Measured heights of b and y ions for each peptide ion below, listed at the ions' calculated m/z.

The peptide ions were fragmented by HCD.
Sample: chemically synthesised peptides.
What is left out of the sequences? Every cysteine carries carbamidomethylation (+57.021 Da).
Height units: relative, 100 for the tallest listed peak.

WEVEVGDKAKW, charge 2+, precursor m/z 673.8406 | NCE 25
205.097 20 y1+
316.129 100 b2+
333.192 12 y2+
402.224 2 y7++
404.229 6 y3+
415.198 27 b3+
466.745 2 y8++
516.280 29 y9++
532.324 17 y4+
544.240 27 b4+
571.796 43 b10++
580.801 21 y10++
643.309 14 b5+
647.351 5 y5+
704.373 53 y6+
803.441 39 y7+
815.357 6 b7+
932.484 58 y8+
943.452 5 b8+
1014.489 19 b9+
1031.552 98 y9+
1142.584 22 b10+
1160.595 19 y10+

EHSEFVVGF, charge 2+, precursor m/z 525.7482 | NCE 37
166.086 100 y1+
223.108 69 y2+
267.109 34 b2+
322.176 4 y3+
354.141 14 b3+
483.183 23 b4+
630.252 47 b5+
729.320 34 b6+
828.389 2 b7+
885.410 1 b8+

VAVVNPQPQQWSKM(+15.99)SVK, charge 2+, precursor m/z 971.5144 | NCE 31
171.113 27 b2+
270.181 67 b3+
333.213 5 y3+
369.250 23 b4+
480.249 5 y4+
483.293 21 b5+
608.344 5 y5+
617.816 20 y10++
681.845 5 y11++
695.376 7 y6+
708.404 7 b7+
730.372 100 y12++
787.393 30 y13++
836.927 18 y14++
886.462 7 y15++
1234.625 75 y10+
1459.736 87 y12+
1573.779 19 y13+

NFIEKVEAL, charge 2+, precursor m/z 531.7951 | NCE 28
132.102 31 y1+
203.139 22 y2+
262.119 60 b2+
332.182 2 y3+
375.203 24 b3+
401.239 4 y7++
430.729 1 b7++
431.250 3 y4+
466.248 3 b8++
474.774 5 y8++
504.245 5 b4+
559.345 17 y5+
632.340 2 b5+
688.388 75 y6+
731.409 7 b6+
801.472 100 y7+
860.451 16 b7+
931.488 13 b8+
948.540 3 y8+

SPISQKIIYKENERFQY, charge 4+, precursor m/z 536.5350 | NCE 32
182.081 68 y1+
185.092 63 b2+
298.176 24 b3+
310.140 6 y2+
321.184 5 b6++
377.727 4 b7++
385.208 7 b4+
457.208 2 y3+
463.898 1 y10+++
501.593 2 y11+++
513.267 10 b5+
544.291 6 y12+++
557.270 48 y8++
562.977 4 b14+++
586.977 4 y13+++
612.000 3 b15+++
613.309 13 y4+
615.988 86 y14+++
638.801 71 y9++
641.362 20 b6+
653.683 94 y15+++
654.686 25 b16+++
686.034 49 y16+++
695.344 100 y10++
742.352 10 y5+
751.886 55 y11++
754.446 8 b7+
815.933 26 y12++
856.395 23 y6+
879.962 7 y13++
923.478 33 y14++
980.020 2 y15++
985.437 35 y7+
1113.532 17 y8+
1276.596 10 y9+
1389.680 4 y10+

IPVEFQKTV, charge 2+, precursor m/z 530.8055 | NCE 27
118.086 3 y1+
211.144 12 b2+
219.134 17 y2+
310.213 3 b3+
347.229 4 y3+
439.255 4 b4+
472.266 8 b8++
474.263 100 y8++
475.287 2 y4+
586.324 3 b5+
622.356 8 y5+
714.382 6 b6+
751.398 15 y6+
842.477 13 b7+
850.467 19 y7+
947.520 17 y8+